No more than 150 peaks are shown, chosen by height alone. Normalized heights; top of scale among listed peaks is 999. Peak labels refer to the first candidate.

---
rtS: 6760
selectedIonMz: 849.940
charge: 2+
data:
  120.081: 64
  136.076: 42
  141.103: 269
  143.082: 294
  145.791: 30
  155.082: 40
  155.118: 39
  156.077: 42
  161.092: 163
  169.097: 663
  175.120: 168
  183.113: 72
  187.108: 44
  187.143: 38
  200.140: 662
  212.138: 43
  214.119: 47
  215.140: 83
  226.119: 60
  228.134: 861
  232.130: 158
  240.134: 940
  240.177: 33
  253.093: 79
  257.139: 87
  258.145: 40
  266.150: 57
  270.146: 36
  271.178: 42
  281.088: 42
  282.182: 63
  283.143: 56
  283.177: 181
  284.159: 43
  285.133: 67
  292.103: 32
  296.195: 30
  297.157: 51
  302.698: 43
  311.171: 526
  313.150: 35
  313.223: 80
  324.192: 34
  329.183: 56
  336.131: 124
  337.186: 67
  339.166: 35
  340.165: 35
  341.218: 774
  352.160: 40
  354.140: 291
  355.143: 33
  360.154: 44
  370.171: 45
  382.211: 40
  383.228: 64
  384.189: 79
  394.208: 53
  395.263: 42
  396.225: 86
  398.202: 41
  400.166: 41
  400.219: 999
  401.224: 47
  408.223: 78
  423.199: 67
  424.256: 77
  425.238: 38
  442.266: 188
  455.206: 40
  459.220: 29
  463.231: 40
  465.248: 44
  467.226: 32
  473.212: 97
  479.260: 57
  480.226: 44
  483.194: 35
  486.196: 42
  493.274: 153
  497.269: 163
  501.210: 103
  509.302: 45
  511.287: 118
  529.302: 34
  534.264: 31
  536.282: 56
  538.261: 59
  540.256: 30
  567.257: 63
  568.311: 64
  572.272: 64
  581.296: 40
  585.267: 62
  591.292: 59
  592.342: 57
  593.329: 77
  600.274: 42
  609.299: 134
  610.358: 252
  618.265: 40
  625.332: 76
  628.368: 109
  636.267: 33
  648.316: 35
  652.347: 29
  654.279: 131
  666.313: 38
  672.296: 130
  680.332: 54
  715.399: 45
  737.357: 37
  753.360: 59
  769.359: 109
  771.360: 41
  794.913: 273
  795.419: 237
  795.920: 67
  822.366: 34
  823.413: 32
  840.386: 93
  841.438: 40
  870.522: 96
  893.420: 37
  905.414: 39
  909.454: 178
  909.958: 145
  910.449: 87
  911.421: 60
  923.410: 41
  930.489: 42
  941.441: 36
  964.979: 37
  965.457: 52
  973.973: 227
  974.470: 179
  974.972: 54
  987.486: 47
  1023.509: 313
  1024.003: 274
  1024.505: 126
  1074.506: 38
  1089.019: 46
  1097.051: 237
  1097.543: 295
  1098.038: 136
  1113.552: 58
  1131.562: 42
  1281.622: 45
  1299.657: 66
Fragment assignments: 161.092: y2; 232.130: y3; 400.219: y5; 568.311: y7; 625.332: y8; 228.134: b2; 341.218: b3; 442.266: b4; 529.302: b5; 628.368: b6; 715.399: b7; 930.489: b10; 1131.562: b13; 1299.657: b15; 143.082: y2-H2O; 214.119: y3-H2O; 324.192: b3-NH3; 424.256: b4-H2O; 425.238: b4-NH3; 511.287: b5-H2O; 610.358: b6-H2O; 1113.552: b13-H2O; 200.140: a2; 313.223: a3; 226.119: int(GPA); 240.134: int(APA); 266.150: int(PAP); 311.171: int(APAA); 313.150: int(SGPA); 337.186: int(PAPA); 408.223: int(PAPAA); 479.260: int(PAPAAA); 401.224: y5 isotope
Plausible peptides:
1) NLITSVSSGAGSGPAPAAAA: confident, 99%
PTMs: none
Bonds covered: 12 of 19
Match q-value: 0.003
From protein: Large ribosomal subunit protein P1 (rplp-1, P91913)
Position in protein: 58-77
Taxon: Caenorhabditis elegans
Observed mass: 1697.865 Da
Specificity: one end was not made by the enzyme
Order taken from the database: N1-L2, S8-A10, G11-S12, P14-A15, P16-A17

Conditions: The study covers Caenorhabditis elegans and Homo sapiens. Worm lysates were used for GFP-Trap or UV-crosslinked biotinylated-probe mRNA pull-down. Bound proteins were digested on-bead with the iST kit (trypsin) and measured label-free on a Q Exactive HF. The enzyme used for digestion was trypsin. Instrument used: Q Exactive HF. Fragmentation used: HCD.